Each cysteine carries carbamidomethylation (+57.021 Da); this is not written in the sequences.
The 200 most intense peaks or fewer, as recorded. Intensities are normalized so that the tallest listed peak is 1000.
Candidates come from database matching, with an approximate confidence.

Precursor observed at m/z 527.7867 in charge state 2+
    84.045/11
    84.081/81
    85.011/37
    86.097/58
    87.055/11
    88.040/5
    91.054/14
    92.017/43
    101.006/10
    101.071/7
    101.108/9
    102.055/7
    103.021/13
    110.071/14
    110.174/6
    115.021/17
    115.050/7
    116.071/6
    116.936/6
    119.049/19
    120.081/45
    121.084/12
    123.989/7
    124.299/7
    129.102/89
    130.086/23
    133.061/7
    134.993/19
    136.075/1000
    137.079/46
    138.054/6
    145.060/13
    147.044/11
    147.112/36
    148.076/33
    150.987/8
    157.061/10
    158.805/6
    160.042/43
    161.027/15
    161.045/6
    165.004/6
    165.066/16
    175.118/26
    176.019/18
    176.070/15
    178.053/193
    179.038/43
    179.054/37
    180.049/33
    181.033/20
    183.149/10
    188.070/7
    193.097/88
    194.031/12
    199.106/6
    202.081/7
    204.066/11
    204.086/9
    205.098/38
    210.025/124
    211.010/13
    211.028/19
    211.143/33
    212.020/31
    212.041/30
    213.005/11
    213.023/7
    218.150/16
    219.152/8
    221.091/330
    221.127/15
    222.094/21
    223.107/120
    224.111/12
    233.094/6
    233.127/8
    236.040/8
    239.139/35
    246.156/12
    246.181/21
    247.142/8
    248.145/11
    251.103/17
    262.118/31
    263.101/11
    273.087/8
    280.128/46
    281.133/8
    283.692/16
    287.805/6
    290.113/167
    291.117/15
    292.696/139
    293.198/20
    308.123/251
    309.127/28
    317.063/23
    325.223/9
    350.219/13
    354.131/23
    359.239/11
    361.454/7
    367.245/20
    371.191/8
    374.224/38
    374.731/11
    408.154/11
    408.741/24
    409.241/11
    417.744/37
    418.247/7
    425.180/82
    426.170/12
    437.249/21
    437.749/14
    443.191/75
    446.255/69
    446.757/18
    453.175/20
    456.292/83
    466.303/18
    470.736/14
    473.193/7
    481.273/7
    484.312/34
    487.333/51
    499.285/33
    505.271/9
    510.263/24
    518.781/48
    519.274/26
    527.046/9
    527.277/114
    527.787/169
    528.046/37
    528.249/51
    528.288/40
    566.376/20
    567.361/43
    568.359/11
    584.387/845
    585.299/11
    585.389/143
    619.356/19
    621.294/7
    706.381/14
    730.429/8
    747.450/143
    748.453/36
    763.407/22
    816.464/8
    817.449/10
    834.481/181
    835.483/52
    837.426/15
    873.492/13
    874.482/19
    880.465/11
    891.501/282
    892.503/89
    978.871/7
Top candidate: YGSYPLRAK
ID confidence: high, 99%
Modified residues: none | Elemental formula: C49H75N13O13 | Mass error: -1.8 ppm | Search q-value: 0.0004 | Neutral mass: 1053.559 Da
Fragment ions: 136.075 -> Y immonium, 584.387 -> y5, 221.091 -> b2, 891.501 -> y8, 308.123 -> b3, 834.481 -> y7, 527.787 -> prec++, 290.113 -> b3-H2O, 747.450 -> y6, 585.389 -> y5 iso1, 292.696 -> y5++, 223.107 -> int SY-CO, 129.102 -> y1-H2O, 892.503 -> y8 iso1, 193.097 -> a2, 84.081 -> K-NH3 immonium, 446.255 -> y8++, 86.097 -> L/I immonium, 835.483 -> y7 iso1, 487.333 -> y4, 518.781 -> prec-H2O++, 137.079 -> Y immonium iso1, 280.128 -> a3, 567.361 -> y5-NH3, 528.288 -> prec++ iso1, 417.744 -> y7++, 748.453 -> y6 iso1, 147.112 -> y1, 211.143 -> int PL, 309.127 -> b3 iso1, 519.274 -> prec-NH3++, 408.741 -> y7-H2O++, 130.086 -> y1-NH3, 437.249 -> y8-H2O++, 222.094 -> b2 iso1, 367.245 -> int PLR, 453.175 -> b4-H2O, 293.198 -> y5++ iso1, 874.482 -> y8-NH3, 446.757 -> y8++ iso1, 251.103 -> int SY, 218.150 -> y2, 837.426 -> b7, 291.117 -> b3-H2O iso1, 437.749 -> y8-H2O++ iso1, 873.492 -> y8-H2O, 145.060 -> int GS, 224.111 -> int SY-CO iso1, 409.241 -> y7-H2O++ iso1, 183.149 -> int PL-CO, 817.449 -> y7-NH3, 101.108 -> K immonium, 730.429 -> y6-NH3, 816.464 -> y7-H2O, 281.133 -> a3 iso1, 418.247 -> y7++ iso1, 233.094 -> int SY-H2O

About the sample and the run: The protease here was trypsin. Instrument of acquisition: Q Exactive.